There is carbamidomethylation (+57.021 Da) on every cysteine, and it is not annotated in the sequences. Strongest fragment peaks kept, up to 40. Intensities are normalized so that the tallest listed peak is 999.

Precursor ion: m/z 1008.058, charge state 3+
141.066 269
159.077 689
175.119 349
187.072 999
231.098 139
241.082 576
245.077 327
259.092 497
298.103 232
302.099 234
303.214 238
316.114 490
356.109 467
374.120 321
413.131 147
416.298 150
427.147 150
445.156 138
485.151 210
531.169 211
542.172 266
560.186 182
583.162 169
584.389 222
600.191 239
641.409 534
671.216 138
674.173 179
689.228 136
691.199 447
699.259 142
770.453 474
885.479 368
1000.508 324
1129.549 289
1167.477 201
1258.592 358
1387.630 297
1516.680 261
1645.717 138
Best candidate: GEEEDEGEEEDEEEEEEDDEGPALKR (0.99)
Mods: none
Taxon: Homo sapiens
Residues the ladder does not order: G1-E2, G7-E12, P22-A23
Interpreted peaks: 159.077 = a2 | 175.119 = y1 | 187.072 = b2 | 231.098 = int(EE-28) | 241.082 = int(EE-18) | 245.077 = int(ED) | 259.092 = int(EE) | 298.103 = b3-18 | 302.099 = int(DEG) | 303.214 = y2 | 316.114 = b3 | 356.109 = int(EED-18) | 374.120 = int(EED) | 416.298 = y3 | 427.147 = b4-18 | 445.156 = b4 | 542.172 = b5-18 | 560.186 = b5 | 584.389 = y5 | 641.409 = y6 | 671.216 = b6-18 | 689.228 = b6 | 770.453 = y7 | 885.479 = y8 | 1000.508 = y9 | 1129.549 = y10 | 1167.477 = y20^2 | 1258.592 = y11 | 1387.630 = y12 | 1516.680 = y13 | 1645.717 = y14

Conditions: Sample from Homo sapiens. Experimental condition: clinical group: histologically normal; time: fetal; material: liver; extract: basic reversed-phase peptide fractionation; method: basic reversed-phase fractionation, LTQ Orbitrap Elite; fraction: 14. The spectra were recorded with HCD fragmentation.